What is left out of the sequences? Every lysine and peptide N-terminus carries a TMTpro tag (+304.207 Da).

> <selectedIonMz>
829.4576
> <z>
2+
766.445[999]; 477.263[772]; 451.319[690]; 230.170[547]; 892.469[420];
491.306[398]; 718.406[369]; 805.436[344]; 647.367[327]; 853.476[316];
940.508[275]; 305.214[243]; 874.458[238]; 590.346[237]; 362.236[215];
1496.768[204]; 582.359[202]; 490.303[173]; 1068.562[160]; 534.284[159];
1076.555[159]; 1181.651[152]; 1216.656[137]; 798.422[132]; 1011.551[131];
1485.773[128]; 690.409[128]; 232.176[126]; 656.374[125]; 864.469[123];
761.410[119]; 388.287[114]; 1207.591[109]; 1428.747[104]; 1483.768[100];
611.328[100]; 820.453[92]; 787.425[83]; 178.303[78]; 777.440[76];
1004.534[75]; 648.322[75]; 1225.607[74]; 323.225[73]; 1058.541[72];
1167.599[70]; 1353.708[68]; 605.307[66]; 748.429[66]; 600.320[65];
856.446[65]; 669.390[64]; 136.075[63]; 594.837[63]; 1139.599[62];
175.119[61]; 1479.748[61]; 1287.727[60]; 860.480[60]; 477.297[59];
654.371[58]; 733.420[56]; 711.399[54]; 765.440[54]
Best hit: GDLGASSPSMK [0.99]
Elemental formula: C58[13C]14H122N14[15N]4O23S
Monoisotopic mass: 1656.9002 Da
Neutral mass: 1656.901 Da
Residues the ladder does not order: none
Ions assigned: {"766.445": "y(4)+", "477.263": "b(2)+", "451.319": "y(1)+", "892.469": "b(7)+", "718.406": "b(5)+", "805.436": "b(6)+", "647.367": "b(4)+", "853.476": "y(5)+", "940.508": "y(6)+", "305.214": "whole tag", "874.458": "b(7)-H2O+", "590.346": "b(3)+", "362.236": "b(1)+", "582.359": "y(2)+", "1068.562": "y(8)+", "1076.555": "b(9)+", "1181.651": "y(9)+", "1011.551": "y(7)+", "690.409": "a(5)+", "864.469": "a(7)+", "1207.591": "b(10)+", "820.453": "precursor-H2O++", "787.425": "b(6)-H2O+", "777.440": "a(6)+", "1058.541": "b(9)-H2O+", "748.429": "y(4)-H2O+", "669.390": "y(3)+"}

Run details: This one is from Mus musculus. Sample conditions: strain: C57BL/6J; genotype: wild type; mixed in run: ages 6, 15, 24 and 30 months. Digestion protease: trypsin. Acquisition was done on Orbitrap Fusion Lumos.